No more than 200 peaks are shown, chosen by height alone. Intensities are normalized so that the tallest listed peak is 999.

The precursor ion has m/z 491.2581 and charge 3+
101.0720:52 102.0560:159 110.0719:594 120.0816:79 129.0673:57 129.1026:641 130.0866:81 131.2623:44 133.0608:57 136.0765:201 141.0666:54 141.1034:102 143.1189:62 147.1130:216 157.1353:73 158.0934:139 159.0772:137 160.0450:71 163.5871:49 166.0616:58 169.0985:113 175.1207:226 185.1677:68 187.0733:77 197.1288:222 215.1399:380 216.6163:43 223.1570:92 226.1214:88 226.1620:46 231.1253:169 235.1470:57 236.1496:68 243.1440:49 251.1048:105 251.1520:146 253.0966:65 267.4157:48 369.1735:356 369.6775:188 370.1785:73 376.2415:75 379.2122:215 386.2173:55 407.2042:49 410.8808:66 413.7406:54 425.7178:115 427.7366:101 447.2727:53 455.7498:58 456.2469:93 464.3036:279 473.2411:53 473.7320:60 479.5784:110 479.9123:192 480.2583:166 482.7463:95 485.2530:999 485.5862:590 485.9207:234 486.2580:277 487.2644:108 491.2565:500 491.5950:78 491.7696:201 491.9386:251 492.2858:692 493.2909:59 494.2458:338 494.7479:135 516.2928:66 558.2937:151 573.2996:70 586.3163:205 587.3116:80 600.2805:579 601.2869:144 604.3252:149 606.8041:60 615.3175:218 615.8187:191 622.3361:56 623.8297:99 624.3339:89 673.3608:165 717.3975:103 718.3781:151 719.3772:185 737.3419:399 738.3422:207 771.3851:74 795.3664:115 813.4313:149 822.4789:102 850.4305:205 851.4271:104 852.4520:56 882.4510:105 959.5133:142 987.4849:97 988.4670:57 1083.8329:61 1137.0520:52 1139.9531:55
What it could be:
- ELNKHIHDFYR	99%
PTMs: none; Theoretical neutral mass: 1470.7368 Da; Precursor mass error: +10.6 ppm; Matched intensity: 49%; Bonds covered: 8 of 10; Precursor neutral mass: 1470.752 Da; Order not fixed by the main ion series: E1-L2, F9-Y10
Fragment assignments:
485.2530  y3
110.0719  H immonium
600.2805  y4
491.2565  parent³⁺
737.3419  y5
215.1399  a2
369.1735  y5²⁺
494.2458  y7²⁺
486.2580  y3 13C
175.1207  y1
615.3175  y9²⁺
738.3422  y5 13C
850.4305  y6
136.0765  Y immonium
615.8187  y9²⁺ 13C
369.6775  y5²⁺ 13C
102.0560  a1
558.2937  y8²⁺
604.3252  b5-H2O
251.1520  int. HI
601.2869  y4 13C
158.0934  y1-NH3
494.7479  y7²⁺ 13C
425.7178  y6²⁺
487.2644  y3 13C2
851.4271  y6 13C
717.3975  b6-H2O
427.7366  b7-H2O²⁺
987.4849  y7
223.1570  int. HI-CO
120.0816  F immonium
491.5950  parent³⁺ 13C
370.1785  y5²⁺ 13C2
253.0966  int. HD
606.8041  y9-NH3²⁺
493.2909  int. LNKH
622.3361  b5
243.1440  b4²⁺

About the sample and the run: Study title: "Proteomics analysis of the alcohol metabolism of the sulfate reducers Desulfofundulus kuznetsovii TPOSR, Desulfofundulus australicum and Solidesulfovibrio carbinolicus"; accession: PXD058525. Sample conditions: material: cells; genotype: wild type; treatment: electron donor: methanol; dose: 20 mM; medium: sulfate basal medium with cobalt and vitamin B12; time: mid-exponential phase. Protease: trypsin. The instrument in this experiment was Orbitrap Exploris 480; ions were fragmented by HCD.